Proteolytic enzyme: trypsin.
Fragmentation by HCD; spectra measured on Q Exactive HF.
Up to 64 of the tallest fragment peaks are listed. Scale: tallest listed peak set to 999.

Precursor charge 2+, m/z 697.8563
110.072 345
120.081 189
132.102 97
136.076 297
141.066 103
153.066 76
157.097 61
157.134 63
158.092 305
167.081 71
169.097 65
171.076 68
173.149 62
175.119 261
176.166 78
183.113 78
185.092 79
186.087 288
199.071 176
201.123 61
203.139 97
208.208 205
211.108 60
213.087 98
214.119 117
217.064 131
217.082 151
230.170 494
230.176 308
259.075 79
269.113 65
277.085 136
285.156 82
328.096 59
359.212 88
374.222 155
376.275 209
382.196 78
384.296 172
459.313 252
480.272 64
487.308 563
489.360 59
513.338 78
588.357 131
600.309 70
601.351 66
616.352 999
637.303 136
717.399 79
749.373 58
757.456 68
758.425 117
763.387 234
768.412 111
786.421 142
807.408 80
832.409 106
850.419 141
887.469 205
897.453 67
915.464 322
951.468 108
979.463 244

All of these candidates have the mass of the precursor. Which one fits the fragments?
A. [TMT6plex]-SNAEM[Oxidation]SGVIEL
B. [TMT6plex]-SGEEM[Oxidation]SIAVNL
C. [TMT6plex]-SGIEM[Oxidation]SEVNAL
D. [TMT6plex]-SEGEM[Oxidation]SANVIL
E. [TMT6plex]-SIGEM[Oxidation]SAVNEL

(C)
b and y ions matched: 2 for A, 4 for B, 8 for C, 2 for D and 5 for E.

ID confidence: firm
Peak labels: 616.352 [b4]; 487.308 [b3]; 230.170 [tag ion]; 915.464 [b7-CH4SO]; 459.313 [a3]; 979.463 [b7]; 763.387 [b5]; 374.222 [b2]; 786.421 [b6-CH4SO]; 850.419 [b6]; 588.357 [a4]; 951.468 [a7]; 832.409 [b6-H2O]; 132.102 [y1]; 203.139 [y2]; 285.156 [int. VNA]